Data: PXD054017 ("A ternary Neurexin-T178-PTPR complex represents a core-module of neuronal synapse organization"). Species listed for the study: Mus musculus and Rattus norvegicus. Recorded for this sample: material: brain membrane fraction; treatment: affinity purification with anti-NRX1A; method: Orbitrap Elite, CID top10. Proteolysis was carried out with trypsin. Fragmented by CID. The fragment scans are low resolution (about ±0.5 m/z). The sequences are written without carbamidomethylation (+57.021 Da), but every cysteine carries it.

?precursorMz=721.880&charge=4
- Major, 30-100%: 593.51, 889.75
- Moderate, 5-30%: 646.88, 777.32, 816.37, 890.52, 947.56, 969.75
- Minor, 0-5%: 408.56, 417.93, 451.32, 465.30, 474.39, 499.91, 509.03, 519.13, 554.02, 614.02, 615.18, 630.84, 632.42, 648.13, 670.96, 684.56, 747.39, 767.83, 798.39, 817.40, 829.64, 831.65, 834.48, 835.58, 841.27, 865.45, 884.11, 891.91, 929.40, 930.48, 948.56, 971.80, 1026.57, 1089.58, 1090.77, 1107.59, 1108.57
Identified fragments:
y15²⁺	777.32
y17²⁺ +PQ	889.75
y17³⁺	593.51
y18²⁺ +C	969.75
y18³⁺	646.88
y19³⁺ +L	684.56
b6	632.42
b7 +D	747.39
b8 +S	834.48
b9 +L	947.56
b10 +C	1107.59
b16²⁺	865.45
b8-H2O	816.37
b8-H2O iso1	817.40
b8 iso1	835.58
b9 iso1	948.56
b10 iso1	1108.57
Interpretation: M[Oxidation]AATQIDSLCPQVINAALTLAARPQSK
Posterior probability: 0.99
Chemical formula: C122H210N36O40S2
Calculated mass: 2883.4946 Da
Share of listed intensity explained: 81%
Backbone bonds with an ion: 7 of 26
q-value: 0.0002
Observed mass: 2883.491 Da